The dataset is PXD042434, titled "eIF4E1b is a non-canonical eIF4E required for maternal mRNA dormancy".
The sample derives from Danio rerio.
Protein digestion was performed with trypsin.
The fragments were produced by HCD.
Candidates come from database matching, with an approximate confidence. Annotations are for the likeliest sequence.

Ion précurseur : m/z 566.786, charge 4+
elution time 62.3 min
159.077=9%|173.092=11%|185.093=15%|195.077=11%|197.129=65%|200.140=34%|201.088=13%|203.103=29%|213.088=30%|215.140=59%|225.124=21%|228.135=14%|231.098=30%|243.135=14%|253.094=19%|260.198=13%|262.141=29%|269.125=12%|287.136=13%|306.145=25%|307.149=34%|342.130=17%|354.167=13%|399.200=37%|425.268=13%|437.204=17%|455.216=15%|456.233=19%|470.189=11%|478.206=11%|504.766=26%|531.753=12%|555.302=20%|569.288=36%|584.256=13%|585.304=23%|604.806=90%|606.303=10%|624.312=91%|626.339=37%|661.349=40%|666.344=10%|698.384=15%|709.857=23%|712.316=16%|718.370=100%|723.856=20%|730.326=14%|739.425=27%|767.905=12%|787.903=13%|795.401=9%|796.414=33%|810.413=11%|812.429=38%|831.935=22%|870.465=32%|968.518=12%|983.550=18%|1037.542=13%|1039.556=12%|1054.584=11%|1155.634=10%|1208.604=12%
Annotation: y2 +DK 262.141, y3 +H 399.200, y5 +PQ 624.312, y8++ +LRD 504.766, y9++ +E 569.288, y10 +A 1208.604, y10++ 604.806, y11++ +L 661.349, y12++ +N 718.370, y13++ +V 767.905, y14++ +G 796.414, y15++ +A 831.935, b2 +EI 243.135, b7 730.326, y5-H2O 606.303, y12-NH3++ 709.857, y14-NH3++ 787.903, b2-H2O 225.124, b3-H2O 354.167, b4-H2O 455.216, b5-H2O 584.256, b7-H2O 712.316, a2 215.140, internal EA-CO 173.092, internal DP-CO 185.093, internal NL-CO 200.140, internal EA 201.088, internal ET-CO 203.103, internal DP 213.088, internal NL 228.135, internal ET 231.098, internal HD 253.094, internal DPQH 478.206
Proposed peptide: EIETEAGVNLAELRDPQHDK (confidence 99%)
Calculated monoisotopic mass: 2263.1081 Da
Intensity explained: 62%
Protein: Cytochrome b-c1 complex subunit Rieske, mitochondrial (uqcrfs1, A7MCR1)
Observed mass: 2263.115 Da
Residues the ladder does not order: E1-I2, E3-E5, L13-D15, P16-Q17, D19-K20